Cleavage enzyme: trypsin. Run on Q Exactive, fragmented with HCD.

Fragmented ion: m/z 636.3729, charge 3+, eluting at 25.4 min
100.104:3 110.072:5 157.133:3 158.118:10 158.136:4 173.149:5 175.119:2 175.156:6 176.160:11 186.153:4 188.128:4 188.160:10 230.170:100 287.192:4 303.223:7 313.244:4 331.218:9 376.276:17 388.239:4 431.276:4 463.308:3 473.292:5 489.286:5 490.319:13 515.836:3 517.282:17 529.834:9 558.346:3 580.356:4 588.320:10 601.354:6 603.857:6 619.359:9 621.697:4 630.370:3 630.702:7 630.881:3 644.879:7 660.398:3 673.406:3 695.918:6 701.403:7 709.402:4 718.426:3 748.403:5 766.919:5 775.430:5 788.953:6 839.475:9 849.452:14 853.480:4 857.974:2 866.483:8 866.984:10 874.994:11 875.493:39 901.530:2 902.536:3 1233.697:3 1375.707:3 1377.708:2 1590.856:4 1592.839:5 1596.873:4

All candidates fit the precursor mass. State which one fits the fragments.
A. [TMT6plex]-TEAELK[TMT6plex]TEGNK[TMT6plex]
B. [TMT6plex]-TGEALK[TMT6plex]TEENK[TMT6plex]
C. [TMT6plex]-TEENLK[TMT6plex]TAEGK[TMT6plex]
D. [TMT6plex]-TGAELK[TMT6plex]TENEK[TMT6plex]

Answer: B

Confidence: 99%
Identified fragments: 230.170 = intact tag; 303.223 = a1; 331.218 = b1; 376.276 = y1; 388.239 = b2; 473.292 = y2-NH3; 489.286 = a3; 490.319 = y2; 517.282 = b3; 529.834 = b6++; 580.356 = b7++; 588.320 = b4; 601.354 = y3-H2O; 603.857 = y6++; 619.359 = y3; 630.370 = precursor-H2O+++; 630.702 = precursor-NH3+++; 644.879 = b8++; 660.398 = y7++; 673.406 = a5; 695.918 = y8++; 701.403 = b5; 709.402 = b9++; 748.403 = y4; 788.953 = y10++; 849.452 = y5